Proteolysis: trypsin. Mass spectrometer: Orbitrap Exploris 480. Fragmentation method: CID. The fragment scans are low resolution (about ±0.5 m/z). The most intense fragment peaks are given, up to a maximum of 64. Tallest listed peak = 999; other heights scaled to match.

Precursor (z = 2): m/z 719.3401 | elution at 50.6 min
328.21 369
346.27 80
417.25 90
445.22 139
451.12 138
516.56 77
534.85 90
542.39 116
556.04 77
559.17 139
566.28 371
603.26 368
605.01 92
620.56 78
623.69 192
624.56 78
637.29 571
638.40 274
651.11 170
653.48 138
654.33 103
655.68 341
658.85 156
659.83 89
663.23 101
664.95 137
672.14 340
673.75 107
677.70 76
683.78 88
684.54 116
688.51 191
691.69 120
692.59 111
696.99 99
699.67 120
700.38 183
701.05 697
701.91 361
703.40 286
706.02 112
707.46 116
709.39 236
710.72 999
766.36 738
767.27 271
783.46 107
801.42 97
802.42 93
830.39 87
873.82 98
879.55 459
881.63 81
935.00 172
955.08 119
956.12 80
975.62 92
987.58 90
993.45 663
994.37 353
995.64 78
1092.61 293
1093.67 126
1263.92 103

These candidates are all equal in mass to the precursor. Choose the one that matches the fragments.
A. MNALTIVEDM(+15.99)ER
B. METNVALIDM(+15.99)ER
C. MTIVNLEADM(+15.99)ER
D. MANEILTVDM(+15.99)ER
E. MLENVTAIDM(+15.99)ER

Answer: C (MTIVNLEADM(+15.99)ER). Matching the b and y ions to the spectrum gives 5 for A, 5 for B, 16 for C, 10 for D and 6 for E.

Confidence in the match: confident
Peak labels: 451.12 -> y3 +M(+15.99)ER, 566.28 -> y4 +D, 637.29 -> y5 +A, 766.36 -> y6 +E, 879.55 -> y7 +L, 993.45 -> y8 +N, 1092.61 -> y9 +V, 603.26 -> y10^2 +I, 346.27 -> b3 +MTI, 445.22 -> b4 +V, 801.42 -> b7 +NLE, 987.58 -> b9 +AD, 328.21 -> b3-18, 542.39 -> b5-17, 783.46 -> b7-18, 417.25 -> a4, 710.72 -> parent-18^2, 638.40 -> y5 13C, 767.27 -> y6 13C, 994.37 -> y8 13C, 1093.67 -> y9 13C